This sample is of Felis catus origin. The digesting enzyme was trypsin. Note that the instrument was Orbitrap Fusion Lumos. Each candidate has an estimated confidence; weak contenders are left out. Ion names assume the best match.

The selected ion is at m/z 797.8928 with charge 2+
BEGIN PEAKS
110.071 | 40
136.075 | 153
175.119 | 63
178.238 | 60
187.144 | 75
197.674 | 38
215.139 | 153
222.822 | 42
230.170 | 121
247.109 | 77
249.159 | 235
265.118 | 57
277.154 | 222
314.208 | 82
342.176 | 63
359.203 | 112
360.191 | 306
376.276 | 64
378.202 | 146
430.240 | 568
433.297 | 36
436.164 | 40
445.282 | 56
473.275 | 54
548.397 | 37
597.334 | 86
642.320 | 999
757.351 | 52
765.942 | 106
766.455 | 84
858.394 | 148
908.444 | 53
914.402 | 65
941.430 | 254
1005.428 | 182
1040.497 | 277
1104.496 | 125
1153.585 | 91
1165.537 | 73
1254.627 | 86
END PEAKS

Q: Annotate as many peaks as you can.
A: 175.119 = y1, 359.203 = y3, 430.240 = y4, 642.320 = y6, 757.351 = y7, 858.394 = y8, 1005.428 = y9, 1104.496 = y10, 277.154 = b2, 378.202 = b3, 1165.537 = b10, 342.176 = y3-NH3, 941.430 = y9-CH4SO, 1040.497 = y10-CH4SO, 1153.585 = y11-CH4SO, 1254.627 = y12-CH4SO, 360.191 = b3-H2O, 473.275 = b4-H2O, 249.159 = a2, 187.144 = internal TL-CO, 215.139 = internal TL, 247.109 = internal VM[Oxidation], 265.118 = internal YT, 314.208 = internal TLV, 136.075 = Imm-Y

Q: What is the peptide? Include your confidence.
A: LYTLVM[Oxidation]TDPDAPSR, probability 0.99

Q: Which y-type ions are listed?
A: y1, y3, y4, y6, y7, y8, y9 and y10.

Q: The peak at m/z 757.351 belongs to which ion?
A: Peak m/z 757.351 -> y7: the last 7 residues (DPDAPSR), charge 1+.

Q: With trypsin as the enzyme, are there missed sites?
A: No, none.

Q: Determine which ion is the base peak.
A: The peak at m/z 642.320 is the ion y6, which here means the last 6 residues (PDAPSR), charge 1+.